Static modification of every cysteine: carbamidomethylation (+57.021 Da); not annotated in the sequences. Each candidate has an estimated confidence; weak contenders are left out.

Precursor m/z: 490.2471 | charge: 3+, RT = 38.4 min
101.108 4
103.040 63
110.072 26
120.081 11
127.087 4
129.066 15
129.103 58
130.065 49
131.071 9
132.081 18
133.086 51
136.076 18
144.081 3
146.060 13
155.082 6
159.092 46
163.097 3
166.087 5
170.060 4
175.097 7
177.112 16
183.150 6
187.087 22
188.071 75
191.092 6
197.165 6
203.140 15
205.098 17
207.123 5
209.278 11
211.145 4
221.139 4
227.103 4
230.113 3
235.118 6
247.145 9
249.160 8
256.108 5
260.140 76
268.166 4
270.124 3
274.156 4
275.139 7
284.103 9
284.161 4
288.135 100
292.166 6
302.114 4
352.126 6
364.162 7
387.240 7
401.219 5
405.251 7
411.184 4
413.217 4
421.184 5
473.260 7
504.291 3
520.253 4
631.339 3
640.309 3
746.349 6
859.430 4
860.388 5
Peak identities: 205.098 is y(1) +W, 292.166 is b(2) +KY, 405.251 is b(3) +L, 413.217 is b(7)²⁺, 187.087 is y(1)-H2O, 302.114 is y(2)-NH3, 411.184 is y(7)-NH3²⁺, 274.156 is b(2)-H2O, 275.139 is b(2)-NH3, 387.240 is b(3)-H2O, 101.108 is a(1), 110.072 is immonium H, 136.076 is immonium Y, 159.092 is immonium W
Candidate sequences:
* KYLPEHGPLDNW | fairly confident, 90%
Mods: none; Molecular formula: C69H97N17O19; Mass error: +3.3 ppm; Cleavages seen: 4 of 11; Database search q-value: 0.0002; Observed mass: 1467.719 Da; Order not fixed by the main ion series: K1-Y2, P4-G7, P8-N11

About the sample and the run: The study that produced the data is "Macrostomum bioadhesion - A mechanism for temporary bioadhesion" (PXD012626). The analysed material came from Macrostomum lignano. Experimental condition: strain: DV1; material: tail tissue; extract: deglycosylated. The protease used was Lys-N. MS instrument: Q Exactive | fragmentation: HCD.